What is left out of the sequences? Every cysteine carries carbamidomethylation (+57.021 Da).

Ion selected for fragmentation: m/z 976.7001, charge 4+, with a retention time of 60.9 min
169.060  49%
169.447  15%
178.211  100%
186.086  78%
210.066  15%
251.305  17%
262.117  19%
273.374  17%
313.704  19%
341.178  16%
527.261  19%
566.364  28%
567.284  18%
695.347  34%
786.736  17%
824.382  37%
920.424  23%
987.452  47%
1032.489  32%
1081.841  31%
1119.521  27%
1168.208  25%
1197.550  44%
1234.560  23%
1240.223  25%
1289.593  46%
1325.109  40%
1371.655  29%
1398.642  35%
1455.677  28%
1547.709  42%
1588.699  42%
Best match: GQESFNFGELFAYTKVCSHLGCPSSLYEQQTYR
Confidence: 90%
Modifications: only the fixed ones
Theoretical neutral mass: 3902.7669 Da
Precursor mass error: +1.1 ppm
Intensity explained: 43%
Backbone bonds with an ion: 9 of 32
Peak identities:
  567.284 y4
  695.347 y5
  824.382 y6
  987.452 y7
  1371.655 y11
  1588.699 y13
  1547.709 y26^2+
  1168.208 y29^3+
  1240.223 y31^3+
  186.086 b2
  169.060 b2-NH3
  262.117 int(FN)

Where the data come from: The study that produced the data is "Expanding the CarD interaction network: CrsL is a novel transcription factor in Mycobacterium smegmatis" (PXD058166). The sample is from Mycolicibacterium smegmatis. Recorded for this sample: material: cells; genotype: ApeB-FLAG; treatment: anhydrotetracycline induction; dose: 10 ng/mL anhydrotetracycline; time: stationary phase (24 h); medium: Middlebrook 7H9 with 0.2% glycerol and 0.05% Tween 80; extract: anti-FLAG immunoprecipitation eluate. The digest was prepared with trypsin. Acquired on Orbitrap Fusion Lumos with HCD.